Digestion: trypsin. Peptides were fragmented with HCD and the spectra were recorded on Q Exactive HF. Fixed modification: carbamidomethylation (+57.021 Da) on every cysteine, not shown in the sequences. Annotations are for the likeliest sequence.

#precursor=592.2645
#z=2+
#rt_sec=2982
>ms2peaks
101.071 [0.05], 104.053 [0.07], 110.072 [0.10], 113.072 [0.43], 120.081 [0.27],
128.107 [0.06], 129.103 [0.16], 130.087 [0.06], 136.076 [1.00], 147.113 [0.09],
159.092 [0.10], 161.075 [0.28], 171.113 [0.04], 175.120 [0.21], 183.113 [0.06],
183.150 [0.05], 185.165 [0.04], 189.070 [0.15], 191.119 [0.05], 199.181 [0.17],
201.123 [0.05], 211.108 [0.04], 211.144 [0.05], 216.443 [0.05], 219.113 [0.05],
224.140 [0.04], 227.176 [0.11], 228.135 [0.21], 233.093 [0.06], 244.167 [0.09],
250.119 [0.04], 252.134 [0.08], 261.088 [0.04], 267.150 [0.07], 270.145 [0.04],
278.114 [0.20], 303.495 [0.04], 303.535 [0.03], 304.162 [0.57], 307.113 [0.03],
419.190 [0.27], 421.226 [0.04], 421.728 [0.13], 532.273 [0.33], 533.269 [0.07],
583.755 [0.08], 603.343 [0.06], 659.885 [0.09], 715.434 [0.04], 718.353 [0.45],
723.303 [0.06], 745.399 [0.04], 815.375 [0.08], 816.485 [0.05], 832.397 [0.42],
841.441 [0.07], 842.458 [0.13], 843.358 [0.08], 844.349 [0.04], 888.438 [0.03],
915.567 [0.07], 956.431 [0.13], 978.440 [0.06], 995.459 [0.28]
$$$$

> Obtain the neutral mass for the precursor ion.
In daltons, 1182.514, from (m/z − 1.00728) × 2.

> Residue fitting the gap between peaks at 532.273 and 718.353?
A gap of 186.080 fits tryptophan (W), residue mass 186.079.

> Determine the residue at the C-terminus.
Arginine [R].

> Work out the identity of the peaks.
175.12: y1 +R
304.16: y2 +E
419.19: y3 +D
532.27: y4 +I
718.35: y5 +W
832.40: y6 +N
995.46: y7 +Y
189.07: b2 +GM
815.38: y6-17
978.44: y7-17
161.08: a2
583.76: precursor-17^2
250.12: int YN-28
278.11: int YN
104.05: Imm-M
136.08: Imm-Y
159.09: Imm-W

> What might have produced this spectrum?
GMYNWIDER
Posterior probability: 0.99

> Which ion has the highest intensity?
For m/z 136.076, the assignment is Imm-Y: the immonium ion of tyrosine.

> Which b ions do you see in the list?
b2.